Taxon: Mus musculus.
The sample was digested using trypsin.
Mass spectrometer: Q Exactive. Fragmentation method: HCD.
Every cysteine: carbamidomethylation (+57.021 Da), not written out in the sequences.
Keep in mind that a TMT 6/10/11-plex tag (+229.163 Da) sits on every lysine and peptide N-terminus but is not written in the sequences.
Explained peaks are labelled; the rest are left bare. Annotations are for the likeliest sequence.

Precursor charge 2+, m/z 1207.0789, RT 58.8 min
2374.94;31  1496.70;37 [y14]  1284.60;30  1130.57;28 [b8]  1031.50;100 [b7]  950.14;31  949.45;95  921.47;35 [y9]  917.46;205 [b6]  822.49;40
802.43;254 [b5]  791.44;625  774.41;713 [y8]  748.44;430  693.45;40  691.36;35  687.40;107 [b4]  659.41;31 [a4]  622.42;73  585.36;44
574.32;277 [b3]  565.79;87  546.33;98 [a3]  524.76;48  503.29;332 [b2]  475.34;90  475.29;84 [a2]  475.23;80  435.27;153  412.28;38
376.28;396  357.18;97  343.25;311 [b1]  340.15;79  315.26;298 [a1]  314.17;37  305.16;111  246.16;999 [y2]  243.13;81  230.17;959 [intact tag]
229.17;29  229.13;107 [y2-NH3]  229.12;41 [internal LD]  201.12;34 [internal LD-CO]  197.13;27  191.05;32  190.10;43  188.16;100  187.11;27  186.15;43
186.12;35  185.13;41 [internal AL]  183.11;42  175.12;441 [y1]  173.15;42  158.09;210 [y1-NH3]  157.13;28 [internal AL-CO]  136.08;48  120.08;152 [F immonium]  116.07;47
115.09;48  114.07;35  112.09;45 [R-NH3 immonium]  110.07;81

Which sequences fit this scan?
ICALDDNVCMAFAGLTADAR
Estimated probability: 99%

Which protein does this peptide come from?
Proteasome subunit alpha type-7 (Psma7, Q9Z2U0), residues 62 to 81.

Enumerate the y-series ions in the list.
y1, y2, y8, y9 and y14.

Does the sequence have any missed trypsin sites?
No, none.

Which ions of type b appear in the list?
b1, b2, b3, b4, b5, b6, b7 and b8.